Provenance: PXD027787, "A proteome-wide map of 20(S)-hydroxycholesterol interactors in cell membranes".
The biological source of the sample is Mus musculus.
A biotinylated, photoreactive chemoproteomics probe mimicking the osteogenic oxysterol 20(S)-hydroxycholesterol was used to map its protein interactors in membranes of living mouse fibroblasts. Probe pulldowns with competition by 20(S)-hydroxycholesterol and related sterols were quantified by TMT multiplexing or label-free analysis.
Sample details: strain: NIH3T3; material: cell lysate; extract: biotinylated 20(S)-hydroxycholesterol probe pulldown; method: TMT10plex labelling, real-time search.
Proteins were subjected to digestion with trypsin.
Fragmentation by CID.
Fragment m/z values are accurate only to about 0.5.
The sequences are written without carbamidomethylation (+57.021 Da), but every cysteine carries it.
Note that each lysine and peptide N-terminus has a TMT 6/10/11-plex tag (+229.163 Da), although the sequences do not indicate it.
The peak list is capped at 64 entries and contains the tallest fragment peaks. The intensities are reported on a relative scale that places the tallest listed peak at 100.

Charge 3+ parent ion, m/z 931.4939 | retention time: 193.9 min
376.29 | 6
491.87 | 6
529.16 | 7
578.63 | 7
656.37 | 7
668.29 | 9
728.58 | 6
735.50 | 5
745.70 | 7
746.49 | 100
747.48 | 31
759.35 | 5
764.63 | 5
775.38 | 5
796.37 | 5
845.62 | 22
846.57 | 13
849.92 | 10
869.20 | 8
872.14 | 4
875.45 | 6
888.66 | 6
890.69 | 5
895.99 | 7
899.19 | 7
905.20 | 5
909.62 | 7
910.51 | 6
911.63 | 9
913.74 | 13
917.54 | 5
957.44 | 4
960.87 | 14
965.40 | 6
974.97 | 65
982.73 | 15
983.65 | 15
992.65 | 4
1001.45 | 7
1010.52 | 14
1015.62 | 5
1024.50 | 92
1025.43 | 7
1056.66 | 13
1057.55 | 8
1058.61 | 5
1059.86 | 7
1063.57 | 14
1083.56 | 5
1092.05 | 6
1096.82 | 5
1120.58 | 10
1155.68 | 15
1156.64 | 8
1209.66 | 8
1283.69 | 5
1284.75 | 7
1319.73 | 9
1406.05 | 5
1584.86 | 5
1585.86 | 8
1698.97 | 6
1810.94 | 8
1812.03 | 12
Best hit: CYDQLFVQWDLLHVPCLK - very strong
Formula: C124[13C]8H200N28[15N]2O32S2 | Calculated monoisotopic mass: 2791.4595 Da | Matched intensity: 63% | Bond coverage: 13 of 17 | From protein: Mannose-P-dolichol utilization defect 1 protein (Mpdu1, Q9R0Q9) | Protein positions: 22-39 | Taxon: Mus musculus | Order taken from the database: C1-Y2, P15-L17
Peak identities: y(1)+ = 376.29 | y(6)++ = 491.87 | b(3)+ = 668.29 | y(4)-H2O+ = 728.58 | b(9)++ = 735.50 | y(4)+ = 746.49 | y(4)+ iso1 = 747.48 | b(4)+ = 796.37 | y(5)+ = 845.62 | y(5)+ iso1 = 846.57 | y(12)++ = 869.20 | b(5)+ = 909.62 | b(13)++ = 974.97 | y(6)+ = 982.73 | b(14)++ = 1024.50 | b(6)+ = 1056.66 | b(6)+ iso1 = 1057.55 | y(15)++ or b(15)-H2O++ = 1063.57 | y(16)++ = 1120.58 | b(7)+ = 1155.68 | b(7)+ iso1 = 1156.64 | b(8)+ = 1283.69 | b(10)+ = 1584.86 | b(12)+ = 1810.94